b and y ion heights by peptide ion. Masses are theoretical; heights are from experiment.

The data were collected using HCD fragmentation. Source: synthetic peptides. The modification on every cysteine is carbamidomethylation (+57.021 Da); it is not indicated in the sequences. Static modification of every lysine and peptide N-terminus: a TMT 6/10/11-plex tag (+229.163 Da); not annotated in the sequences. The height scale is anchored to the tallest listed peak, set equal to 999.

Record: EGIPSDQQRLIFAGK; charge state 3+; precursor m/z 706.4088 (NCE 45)
359.213; 430 b1+ / 376.276; 190 y1+ / 416.234; 999 b2+ / 433.297; 310 y2+ / 504.334; 320 y3+
517.340; 10 y7++ / 529.318; 889 b3+ / 581.369; 20 y8++ / 620.828; 40 b9++ / 626.371; 20 b4+
645.398; 140 y9++ / 651.403; 380 y4+ / 713.403; 80 b5+ / 764.487; 170 y5+ / 794.954; 60 y12++
828.430; 320 b6+ / 877.571; 120 y6+ / 880.007; 20 y14++ / 956.489; 80 b7+ / 1084.547; 50 b8+
1289.789; 20 y9+ / 1588.901; 40 y12+

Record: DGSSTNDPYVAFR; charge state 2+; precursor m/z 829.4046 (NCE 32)
175.119; 90 y1+ / 322.187; 20 y2+ / 345.197; 90 b1+ / 393.224; 20 y3+ / 402.219; 20 b2+
489.251; 30 b3+ / 492.293; 10 y4+ / 576.283; 30 b4+ / 677.330; 20 b5+ / 752.409; 999 y6+
791.373; 40 b6+ / 906.400; 739 b7+ / 1082.526; 10 y9+ / 1166.516; 40 b9+ / 1169.559; 10 y10+
1256.591; 10 y11+ / 1265.585; 30 b10+ / 1313.612; 50 y12+ / 1336.622; 20 b11+ / 1483.690; 20 b12+

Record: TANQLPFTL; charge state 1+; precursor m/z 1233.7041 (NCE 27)
331.218; 20 b1+ / 402.255; 40 b2+ / 477.271; 50 y4+ / 516.298; 50 b3+ / 590.355; 20 y5+
644.357; 320 b4+ / 757.441; 999 b5+ / 854.493; 20 b6+ / 1001.562; 80 b7+ / 1102.609; 110 b8+

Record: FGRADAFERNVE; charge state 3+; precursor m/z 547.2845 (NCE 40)
148.060; 150 y1+ / 247.129; 50 y2+ / 295.684; 210 b3++ / 331.203; 10 b4++ / 377.239; 80 b1+
388.716; 999 b5++ / 424.235; 130 b6++ / 434.260; 80 b2+ / 497.769; 180 b7++ / 517.273; 130 y4+
562.290; 270 b8++ / 640.341; 30 b9++ / 646.315; 140 y5+ / 776.425; 10 b5+ / 793.384; 150 y6+
864.421; 390 y7+ / 979.448; 50 y8+ / 1050.485; 40 y9+

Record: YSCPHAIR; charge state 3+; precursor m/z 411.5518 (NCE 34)
175.119; 340 y1+ / 248.653; 220 y4++ / 288.203; 190 y2+ / 297.180; 320 y5++ / 359.240; 999 y3+
377.195; 20 y6++ / 393.234; 230 b1+ / 420.711; 50 y7++ / 437.708; 220 b5++ / 473.226; 90 b6++
480.266; 480 b2+ / 496.299; 589 y4+ / 529.768; 20 b7++ / 593.352; 509 y5+ / 640.296; 649 b3+
737.349; 20 b4+ / 753.382; 30 y6+ / 840.414; 120 y7+

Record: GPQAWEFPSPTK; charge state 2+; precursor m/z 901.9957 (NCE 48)
287.192; 959 b1+ / 376.276; 649 y1+ / 384.244; 160 b2+ / 477.323; 150 y2+ / 512.303; 999 b3+
574.376; 509 y3+ / 583.340; 739 b4+ / 661.408; 140 y4+ / 758.461; 150 y5+ / 769.419; 230 b5+
898.462; 200 b6+ / 905.529; 30 y6+ / 1045.530; 30 b7+

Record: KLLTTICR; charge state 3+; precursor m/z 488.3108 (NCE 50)
175.119; 999 y1+ / 294.218; 679 b1++ / 335.150; 230 y2+ / 350.760; 739 b2++ / 407.302; 649 b3++
448.234; 140 y3+ / 457.826; 250 b4++ / 508.349; 40 b5++ / 549.281; 130 y4+ / 587.428; 160 b1+
650.329; 160 y5+ / 700.512; 70 b2+ / 763.413; 100 y6+ / 813.596; 50 b3+ / 876.497; 90 y7+
914.644; 20 b4+